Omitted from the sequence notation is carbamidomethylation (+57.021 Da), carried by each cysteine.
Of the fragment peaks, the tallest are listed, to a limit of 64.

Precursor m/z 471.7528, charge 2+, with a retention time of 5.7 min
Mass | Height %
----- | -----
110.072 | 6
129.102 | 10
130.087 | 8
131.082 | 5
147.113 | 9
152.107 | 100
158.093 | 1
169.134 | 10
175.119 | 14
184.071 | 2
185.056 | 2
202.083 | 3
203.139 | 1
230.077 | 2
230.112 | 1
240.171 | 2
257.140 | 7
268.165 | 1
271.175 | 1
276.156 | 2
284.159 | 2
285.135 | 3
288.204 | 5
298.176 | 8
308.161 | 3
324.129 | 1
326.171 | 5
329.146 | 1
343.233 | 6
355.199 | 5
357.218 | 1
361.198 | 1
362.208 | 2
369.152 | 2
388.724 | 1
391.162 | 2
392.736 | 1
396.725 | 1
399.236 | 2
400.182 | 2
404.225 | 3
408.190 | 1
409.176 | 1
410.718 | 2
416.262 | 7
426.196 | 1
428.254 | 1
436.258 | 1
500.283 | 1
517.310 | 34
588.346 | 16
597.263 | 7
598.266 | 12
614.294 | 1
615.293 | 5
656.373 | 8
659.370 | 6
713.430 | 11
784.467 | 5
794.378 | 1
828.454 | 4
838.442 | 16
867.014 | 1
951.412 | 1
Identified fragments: 158.093 [y1-NH3] | 175.119 [y1] | 202.083 [a2] | 230.077 [b2] | 271.175 [y2-NH3] | 288.204 [y2] | 357.218 [y5++] | 399.236 [y3-NH3] | 408.190 [b3-H2O] | 409.176 [b3-NH3] | 416.262 [y3] | 426.196 [b3] | 500.283 [y4-NH3] | 517.310 [y4] | 713.430 [y5] | 828.454 [y6]
Rank 1: NDK[Crotonyl]TQLR
Conf.: 99%
Other candidates: n/a
Modifications: crotonylation on K3
Calculated mass: 941.4930 Da
Bonds covered: 6 of 6
Neutral mass: 941.491 Da

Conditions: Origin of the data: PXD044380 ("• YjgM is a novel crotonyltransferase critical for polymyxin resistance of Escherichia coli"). Source organism: Escherichia coli. The study asks whether lysine crotonylation occurs in Escherichia coli and how the crotonyltransferase YjgM affects polymyxin resistance through crotonylation of PmrA. Crotonylated peptides were enriched from whole-cell protein digests and analysed by LC-MS/MS. Only one wild-type run is deposited here. Recorded for this sample: material: whole-cell protein; genotype: wild type; extract: crotonyl-lysine peptide enrichment. Protein cleavage by trypsin. Spectra were acquired by HCD fragmentation; the instrument was Q Exactive.